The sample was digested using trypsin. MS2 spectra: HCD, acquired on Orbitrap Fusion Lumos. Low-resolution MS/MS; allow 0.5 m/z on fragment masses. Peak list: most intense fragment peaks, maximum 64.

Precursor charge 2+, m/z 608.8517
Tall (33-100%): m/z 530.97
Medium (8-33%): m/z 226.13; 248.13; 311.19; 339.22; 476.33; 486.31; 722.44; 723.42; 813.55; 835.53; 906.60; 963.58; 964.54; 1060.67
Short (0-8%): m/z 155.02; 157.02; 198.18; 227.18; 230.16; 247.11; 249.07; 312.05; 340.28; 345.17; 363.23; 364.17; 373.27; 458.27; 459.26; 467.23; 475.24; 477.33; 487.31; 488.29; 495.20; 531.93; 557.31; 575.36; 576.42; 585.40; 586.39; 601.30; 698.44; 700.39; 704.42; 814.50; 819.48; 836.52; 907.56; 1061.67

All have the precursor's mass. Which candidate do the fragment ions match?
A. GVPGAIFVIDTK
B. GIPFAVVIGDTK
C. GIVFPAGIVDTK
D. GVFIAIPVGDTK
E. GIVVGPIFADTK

The answer is A, GVPGAIFVIDTK. b and y ions matched: 13 for A, 5 for B, 4 for C, 8 for D and 2 for E.

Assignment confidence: very strong, 99%
Ion assignments: y10^2 = 530.97; y6 = 722.44; y9 = 963.58; y2 = 248.13; a3 = 226.13; y9+i = 964.54; b4 = 311.19; y10 = 1060.67; y8 = 906.60; y7 = 835.53; y4 = 476.33; y5 = 575.36; y10+i = 1061.67; y3 = 363.23; y8+i = 907.56; y4-H2O = 458.27; y5-H2O = 557.31; b2 = 157.02